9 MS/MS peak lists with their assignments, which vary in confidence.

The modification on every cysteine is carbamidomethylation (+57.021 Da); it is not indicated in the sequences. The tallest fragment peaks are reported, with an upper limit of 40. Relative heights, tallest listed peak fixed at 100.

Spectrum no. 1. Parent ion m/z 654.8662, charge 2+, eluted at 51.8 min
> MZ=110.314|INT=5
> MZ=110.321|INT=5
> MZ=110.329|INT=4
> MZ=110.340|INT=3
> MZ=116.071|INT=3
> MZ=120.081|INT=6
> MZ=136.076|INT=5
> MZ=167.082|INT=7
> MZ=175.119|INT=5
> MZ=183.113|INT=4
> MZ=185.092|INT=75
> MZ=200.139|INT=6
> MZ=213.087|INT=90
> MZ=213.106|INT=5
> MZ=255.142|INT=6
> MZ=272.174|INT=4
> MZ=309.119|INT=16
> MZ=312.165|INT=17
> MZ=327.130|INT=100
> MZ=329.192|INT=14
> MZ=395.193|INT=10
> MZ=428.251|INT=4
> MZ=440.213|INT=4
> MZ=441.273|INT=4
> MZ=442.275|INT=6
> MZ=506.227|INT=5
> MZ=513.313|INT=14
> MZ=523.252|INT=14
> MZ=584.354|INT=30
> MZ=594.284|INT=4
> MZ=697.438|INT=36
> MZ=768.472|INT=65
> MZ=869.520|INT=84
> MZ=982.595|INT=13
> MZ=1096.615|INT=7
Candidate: [+26.0157]-DANLTALAAIGPR 85%; or none of these 15%
Peak labels:
175.119 y1
272.174 y2
329.192 y3
442.275 y4
513.313 y5
584.354 y6
697.438 y7
768.472 y8
869.520 y9
982.595 y10
213.087 b2
327.130 b3
440.213 b4
255.142 y2-NH3
312.165 y3-NH3
309.119 b3-H2O
523.252 b5-H2O
594.284 b6-H2O
185.092 a2

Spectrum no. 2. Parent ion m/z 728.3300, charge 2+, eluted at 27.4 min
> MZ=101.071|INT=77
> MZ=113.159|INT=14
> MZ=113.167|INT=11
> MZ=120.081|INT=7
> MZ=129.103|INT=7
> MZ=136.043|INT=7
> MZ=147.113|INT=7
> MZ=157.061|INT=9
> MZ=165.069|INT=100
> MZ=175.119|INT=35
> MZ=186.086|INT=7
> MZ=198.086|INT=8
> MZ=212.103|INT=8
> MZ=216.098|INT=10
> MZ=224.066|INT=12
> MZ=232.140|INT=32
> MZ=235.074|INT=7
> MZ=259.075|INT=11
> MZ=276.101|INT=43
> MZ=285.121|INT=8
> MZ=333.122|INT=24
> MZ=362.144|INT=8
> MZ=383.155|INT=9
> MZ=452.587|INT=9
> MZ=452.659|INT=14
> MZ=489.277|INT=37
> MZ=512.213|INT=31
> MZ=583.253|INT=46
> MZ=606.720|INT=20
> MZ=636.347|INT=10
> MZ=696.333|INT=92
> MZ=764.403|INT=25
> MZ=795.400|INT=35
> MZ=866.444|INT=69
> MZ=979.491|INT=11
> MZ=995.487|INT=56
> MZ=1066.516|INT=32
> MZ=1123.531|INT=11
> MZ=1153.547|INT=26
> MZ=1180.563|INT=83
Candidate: M[+15.9949]QGQEAVLAM[+31.9898]SSR 85%; or none of these 15%
Peak labels:
175.119 y1
512.213 y4
583.253 y5
696.333 y6
795.400 y7
866.444 y8
995.487 y9
1123.531 y10
1180.563 y11
276.101 b2
333.122 b3
212.103 b2-CH4SO
259.075 b2-NH3
186.086 internal QG
235.074 internal AM[+31.9898]
101.071 immonium Q

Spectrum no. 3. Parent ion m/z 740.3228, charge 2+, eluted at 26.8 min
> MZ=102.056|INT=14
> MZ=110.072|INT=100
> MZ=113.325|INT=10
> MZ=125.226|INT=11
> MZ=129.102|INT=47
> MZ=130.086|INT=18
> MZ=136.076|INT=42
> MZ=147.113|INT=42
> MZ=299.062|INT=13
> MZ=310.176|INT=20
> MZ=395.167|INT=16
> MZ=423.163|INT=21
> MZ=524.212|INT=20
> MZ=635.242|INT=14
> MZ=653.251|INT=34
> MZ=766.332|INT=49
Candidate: [+27.9949]-QEHTELM[+15.9949]EQYK 90%
Peak labels:
147.113 y1
310.176 y2
423.163 b3
524.212 b4
653.251 b5
766.332 b6
129.102 y1-H2O
130.086 y1-NH3
635.242 b5-H2O
395.167 a3
102.056 immonium E
110.072 immonium H
136.076 immonium Y

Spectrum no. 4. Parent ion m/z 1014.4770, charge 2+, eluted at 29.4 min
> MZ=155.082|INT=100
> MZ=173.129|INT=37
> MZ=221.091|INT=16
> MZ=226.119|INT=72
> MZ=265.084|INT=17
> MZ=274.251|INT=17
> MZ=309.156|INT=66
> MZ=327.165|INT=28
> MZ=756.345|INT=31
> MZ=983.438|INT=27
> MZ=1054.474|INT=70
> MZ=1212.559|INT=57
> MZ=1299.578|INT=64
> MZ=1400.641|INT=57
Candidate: TVPGATTTSSAATETM[+31.9898]ENVK 35%; or none of these 65%
Peak labels:
983.438 y8
1054.474 y9
1212.559 y11
1299.578 y12
1400.641 y13
173.129 a2
155.082 internal PG
226.119 internal PGA
265.084 internal TM[+31.9898]
327.165 internal PGAT

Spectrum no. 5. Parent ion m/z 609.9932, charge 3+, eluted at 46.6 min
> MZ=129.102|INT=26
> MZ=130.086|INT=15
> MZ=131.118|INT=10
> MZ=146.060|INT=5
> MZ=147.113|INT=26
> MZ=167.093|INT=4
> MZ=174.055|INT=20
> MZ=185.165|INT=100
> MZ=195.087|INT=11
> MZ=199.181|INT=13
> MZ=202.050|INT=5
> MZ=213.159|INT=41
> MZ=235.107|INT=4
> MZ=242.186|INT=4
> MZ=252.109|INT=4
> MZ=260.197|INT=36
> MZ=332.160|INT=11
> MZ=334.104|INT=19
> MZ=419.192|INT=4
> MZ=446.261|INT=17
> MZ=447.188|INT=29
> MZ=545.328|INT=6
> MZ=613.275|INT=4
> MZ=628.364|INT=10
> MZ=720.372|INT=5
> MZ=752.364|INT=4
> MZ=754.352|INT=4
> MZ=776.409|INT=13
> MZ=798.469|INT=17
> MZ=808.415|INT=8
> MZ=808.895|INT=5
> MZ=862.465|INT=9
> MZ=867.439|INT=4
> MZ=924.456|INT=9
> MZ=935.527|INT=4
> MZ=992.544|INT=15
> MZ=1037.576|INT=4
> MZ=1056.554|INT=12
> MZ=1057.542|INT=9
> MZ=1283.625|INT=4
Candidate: VLLW[+31.9898]DIGHGLM[+15.9949]VGELK 85%; or none of these 15%
Peak labels:
147.113 y1
260.197 y2
446.261 y4
545.328 y5
862.465 y8
1056.554 y10
808.415 y14++
213.159 b2
720.372 b13++
129.102 y1-H2O
130.086 y1-NH3
242.186 y2-H2O
628.364 y6-CH4SO
798.469 y8-CH4SO
935.527 y9-CH4SO
776.409 y14-CH4SO++
185.165 a2
167.093 internal GH-CO
195.087 internal GH
252.109 internal GHG
332.160 internal LW[+31.9898]
334.104 internal W[+31.9898]D
447.188 internal LW[+31.9898]D

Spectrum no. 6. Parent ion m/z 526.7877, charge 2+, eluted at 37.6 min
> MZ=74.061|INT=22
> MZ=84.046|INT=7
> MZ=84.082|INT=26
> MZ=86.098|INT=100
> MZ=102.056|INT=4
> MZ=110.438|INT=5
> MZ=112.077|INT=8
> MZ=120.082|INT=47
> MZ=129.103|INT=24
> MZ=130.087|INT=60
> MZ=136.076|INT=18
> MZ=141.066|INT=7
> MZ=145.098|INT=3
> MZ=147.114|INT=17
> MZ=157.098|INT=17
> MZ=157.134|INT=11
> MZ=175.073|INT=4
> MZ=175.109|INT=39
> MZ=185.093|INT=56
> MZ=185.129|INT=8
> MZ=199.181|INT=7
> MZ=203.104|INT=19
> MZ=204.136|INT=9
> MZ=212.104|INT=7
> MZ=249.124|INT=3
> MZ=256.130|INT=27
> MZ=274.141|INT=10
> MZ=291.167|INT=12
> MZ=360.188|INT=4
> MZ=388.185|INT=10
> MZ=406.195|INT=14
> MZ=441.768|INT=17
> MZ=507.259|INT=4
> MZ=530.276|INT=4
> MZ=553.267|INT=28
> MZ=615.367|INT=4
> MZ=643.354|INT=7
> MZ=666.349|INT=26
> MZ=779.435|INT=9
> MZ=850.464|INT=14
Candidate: TTALIFS[+27.9949]SGK 85%; or none of these 15%
Peak labels:
147.114 y1
204.136 y2
291.167 y3
406.195 y4
553.267 y5
666.349 y6
779.435 y7
850.464 y8
203.104 b2
274.141 b3
129.103 y1-H2O
130.087 y1-NH3
388.185 y4-H2O
185.093 b2-H2O
256.130 b3-H2O
74.061 a1
175.109 a2
157.134 internal AL-CO
185.129 internal AL
84.082 immonium K-NH3
86.098 immonium L/I
120.082 immonium F

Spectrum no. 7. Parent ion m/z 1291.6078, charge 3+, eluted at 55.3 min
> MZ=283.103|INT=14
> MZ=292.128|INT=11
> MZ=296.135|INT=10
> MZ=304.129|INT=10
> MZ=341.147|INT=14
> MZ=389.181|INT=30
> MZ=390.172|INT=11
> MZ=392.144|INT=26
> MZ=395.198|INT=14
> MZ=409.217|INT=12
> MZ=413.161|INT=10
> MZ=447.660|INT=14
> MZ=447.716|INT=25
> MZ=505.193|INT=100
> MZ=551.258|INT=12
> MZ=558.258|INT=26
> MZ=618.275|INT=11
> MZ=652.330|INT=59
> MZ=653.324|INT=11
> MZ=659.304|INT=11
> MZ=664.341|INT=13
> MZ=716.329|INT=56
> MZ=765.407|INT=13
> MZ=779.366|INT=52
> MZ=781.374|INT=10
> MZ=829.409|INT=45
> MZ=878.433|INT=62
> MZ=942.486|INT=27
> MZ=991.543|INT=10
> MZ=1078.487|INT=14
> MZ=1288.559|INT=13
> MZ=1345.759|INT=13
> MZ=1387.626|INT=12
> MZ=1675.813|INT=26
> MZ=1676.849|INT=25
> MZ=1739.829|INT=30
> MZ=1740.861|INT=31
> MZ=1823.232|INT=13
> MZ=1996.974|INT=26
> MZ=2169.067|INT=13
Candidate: [+42.0106]-AFEDLETDDFTTATGHINLPENSQELLLGTYM[+15.9949]TK 35%; or none of these 65%
Peak labels:
395.198 y3
558.258 y4
659.304 y5
716.329 y6
829.409 y7
942.486 y8
1739.829 y15
390.172 b3
505.193 b4
618.275 b5
652.330 y6-CH4SO
765.407 y7-CH4SO
1675.813 y30-H2O++
296.135 internal TGH
341.147 internal PEN
392.144 internal FED
409.217 internal TGHI

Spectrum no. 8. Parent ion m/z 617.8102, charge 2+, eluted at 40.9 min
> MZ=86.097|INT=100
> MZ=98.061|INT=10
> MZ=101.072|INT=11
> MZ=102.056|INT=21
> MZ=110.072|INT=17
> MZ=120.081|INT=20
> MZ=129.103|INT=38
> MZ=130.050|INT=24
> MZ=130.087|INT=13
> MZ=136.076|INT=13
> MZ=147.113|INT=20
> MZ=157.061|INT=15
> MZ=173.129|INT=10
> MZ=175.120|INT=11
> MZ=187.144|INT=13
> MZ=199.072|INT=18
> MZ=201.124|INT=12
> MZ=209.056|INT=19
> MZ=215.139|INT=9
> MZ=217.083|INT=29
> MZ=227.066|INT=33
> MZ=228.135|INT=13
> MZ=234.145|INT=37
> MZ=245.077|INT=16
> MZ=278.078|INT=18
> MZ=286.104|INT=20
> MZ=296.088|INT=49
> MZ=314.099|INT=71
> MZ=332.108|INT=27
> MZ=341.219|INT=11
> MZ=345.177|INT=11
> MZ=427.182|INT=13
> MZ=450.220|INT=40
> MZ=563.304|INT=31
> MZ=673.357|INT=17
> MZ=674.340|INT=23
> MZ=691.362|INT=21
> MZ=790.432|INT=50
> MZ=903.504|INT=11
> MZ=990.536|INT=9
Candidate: [+42.0106]-DSSLVQLSESK 85%; or none of these 15%
Peak labels:
147.113 y1
234.145 y2
450.220 y4
563.304 y5
691.362 y6
790.432 y7
990.536 y9
245.077 b2
332.108 b3
129.103 y1-H2O
130.087 y1-NH3
345.177 y3-H2O
673.357 y6-H2O
674.340 y6-NH3
227.066 b2-H2O
314.099 b3-H2O
427.182 b4-H2O
130.050 a1
217.083 a2
173.129 internal SL-CO
201.124 internal SL
228.135 internal VQ
341.219 internal LVQ
86.097 immonium L/I
101.072 immonium Q
102.056 immonium E

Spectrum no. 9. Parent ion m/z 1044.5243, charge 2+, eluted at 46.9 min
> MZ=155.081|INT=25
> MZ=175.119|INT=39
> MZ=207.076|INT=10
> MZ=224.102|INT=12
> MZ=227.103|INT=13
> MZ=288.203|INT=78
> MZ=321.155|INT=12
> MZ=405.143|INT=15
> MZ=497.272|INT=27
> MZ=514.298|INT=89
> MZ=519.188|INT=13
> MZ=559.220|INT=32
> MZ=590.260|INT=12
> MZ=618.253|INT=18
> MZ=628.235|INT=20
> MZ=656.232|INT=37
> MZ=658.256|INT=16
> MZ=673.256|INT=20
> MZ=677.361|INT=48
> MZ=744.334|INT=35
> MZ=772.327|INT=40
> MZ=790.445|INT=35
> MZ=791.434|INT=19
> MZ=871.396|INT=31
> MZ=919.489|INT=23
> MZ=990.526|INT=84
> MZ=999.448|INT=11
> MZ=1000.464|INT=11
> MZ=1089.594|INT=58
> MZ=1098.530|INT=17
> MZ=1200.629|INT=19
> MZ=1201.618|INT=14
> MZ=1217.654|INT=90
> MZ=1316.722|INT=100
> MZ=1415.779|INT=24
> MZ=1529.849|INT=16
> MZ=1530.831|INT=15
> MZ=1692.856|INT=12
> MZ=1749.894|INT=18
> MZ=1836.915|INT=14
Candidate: S[+79.9663]LLKEGYQLGQQSLCKR 30%; or none of these 70%
Peak labels:
175.119 y1
791.434 y6
919.489 y7
1089.594 y9
1217.654 y10
871.396 b7
999.448 b8
1200.629 y10-NH3

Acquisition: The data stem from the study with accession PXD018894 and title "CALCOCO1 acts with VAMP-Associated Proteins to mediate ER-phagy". Derived from Homo sapiens. Experimental condition: strain: Flp-In T-REx HEK293; material: cell lysate; genotype: stable expression of EGFP-CALCOCO1; treatment: bait: EGFP-CALCOCO1; extract: GFP immunoprecipitate. Peptides were produced with trypsin as the protease. Note that the data were acquired on Q Exactive with HCD fragmentation.